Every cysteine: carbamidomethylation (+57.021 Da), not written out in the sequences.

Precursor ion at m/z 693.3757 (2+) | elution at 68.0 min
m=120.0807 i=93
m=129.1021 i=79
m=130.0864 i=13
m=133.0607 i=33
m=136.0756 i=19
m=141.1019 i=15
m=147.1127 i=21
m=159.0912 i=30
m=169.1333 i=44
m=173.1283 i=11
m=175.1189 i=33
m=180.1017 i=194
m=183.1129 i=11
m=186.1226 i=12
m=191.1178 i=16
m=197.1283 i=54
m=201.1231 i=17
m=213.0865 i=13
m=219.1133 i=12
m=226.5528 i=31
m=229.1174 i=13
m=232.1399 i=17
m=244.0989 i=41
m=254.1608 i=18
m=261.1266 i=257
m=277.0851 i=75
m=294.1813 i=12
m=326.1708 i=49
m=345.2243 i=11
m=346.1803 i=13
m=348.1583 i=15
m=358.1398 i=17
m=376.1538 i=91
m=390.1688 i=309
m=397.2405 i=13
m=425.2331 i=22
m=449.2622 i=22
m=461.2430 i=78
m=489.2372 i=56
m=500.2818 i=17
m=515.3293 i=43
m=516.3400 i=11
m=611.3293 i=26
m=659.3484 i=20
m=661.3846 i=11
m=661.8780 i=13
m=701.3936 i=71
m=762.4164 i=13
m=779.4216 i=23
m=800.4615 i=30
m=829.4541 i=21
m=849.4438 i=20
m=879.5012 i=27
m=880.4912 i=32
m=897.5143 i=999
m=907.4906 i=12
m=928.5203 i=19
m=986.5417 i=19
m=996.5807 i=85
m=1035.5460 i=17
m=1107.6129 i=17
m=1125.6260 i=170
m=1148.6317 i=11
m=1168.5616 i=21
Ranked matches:
#1 IM[+15.9949]EVPVGEGLLGR	confident
Monoisotopic mass: 1384.7384 Da
Intensity explained: 71%
From protein: ATP synthase subunit alpha (atpA, H9UB87)
Species: Fervidobacterium pennivorans
Measured neutral mass: 1384.737 Da
Stretches of unproven order: I1-M2, G7-E8, G9-L10
Peak annotations: {"y1": 175.12, "b2-64": 197.13, "int. EV-28": 201.12, "int. EV": 229.12, "y2": 232.14, "b2": 261.13, "int. M[+15.9949]E": 277.09, "b3-64": 326.17, "y3": 345.22, "int. M[+15.9949]EV-18": 358.14, "int. M[+15.9949]EV": 376.15, "b3": 390.17, "y9^2": 449.26, "a4": 461.24, "b4": 489.24, "y5": 515.33, "y7": 701.39, "y8": 800.46, "y9-18": 879.50, "y9-17": 880.49, "y9": 897.51, "y10": 996.58, "y11-18": 1107.61, "y11": 1125.63}

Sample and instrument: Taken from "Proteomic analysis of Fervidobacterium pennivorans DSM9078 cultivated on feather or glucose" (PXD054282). The sample analysed here came from Fervidobacterium pennivorans DSM 9078. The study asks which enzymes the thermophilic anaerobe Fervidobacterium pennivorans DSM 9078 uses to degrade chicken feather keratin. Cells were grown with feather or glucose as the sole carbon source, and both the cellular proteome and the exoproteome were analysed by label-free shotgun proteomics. The digestion used trypsin. The mass spectrometer was Orbitrap Exploris 480.